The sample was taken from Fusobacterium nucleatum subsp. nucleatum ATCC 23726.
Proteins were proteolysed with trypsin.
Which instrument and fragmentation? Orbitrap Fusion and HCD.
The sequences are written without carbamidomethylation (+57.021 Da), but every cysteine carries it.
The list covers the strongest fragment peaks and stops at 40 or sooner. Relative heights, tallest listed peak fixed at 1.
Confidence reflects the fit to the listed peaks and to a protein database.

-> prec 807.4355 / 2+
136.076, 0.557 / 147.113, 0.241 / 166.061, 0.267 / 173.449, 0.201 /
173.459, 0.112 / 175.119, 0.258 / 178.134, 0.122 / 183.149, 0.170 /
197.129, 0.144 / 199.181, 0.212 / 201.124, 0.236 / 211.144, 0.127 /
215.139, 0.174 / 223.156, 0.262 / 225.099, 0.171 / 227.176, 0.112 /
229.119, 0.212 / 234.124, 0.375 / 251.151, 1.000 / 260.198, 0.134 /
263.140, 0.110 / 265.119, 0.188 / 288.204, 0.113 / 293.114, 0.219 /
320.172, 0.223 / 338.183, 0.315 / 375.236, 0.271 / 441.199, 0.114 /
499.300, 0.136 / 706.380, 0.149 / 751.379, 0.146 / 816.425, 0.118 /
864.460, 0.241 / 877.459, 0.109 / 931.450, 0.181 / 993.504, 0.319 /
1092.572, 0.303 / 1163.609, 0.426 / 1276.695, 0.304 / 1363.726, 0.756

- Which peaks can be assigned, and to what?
  175.119 y1 +R, 375.236 y3 +IS, 751.379 y6 +FND, 864.460 y7 +L, 993.504 y8 +E, 1092.572 y9 +V, 1163.609 y10 +A, 1276.695 y11 +L, 1363.726 y12 +S, 251.151 b2 +LH, 338.183 b3 +S, 320.172 b3-H2O, 223.156 a2, 201.124 int SL, 225.099 int HS, 229.119 int VE

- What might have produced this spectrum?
  LHSLAVELFNDISR
Reliability: 99%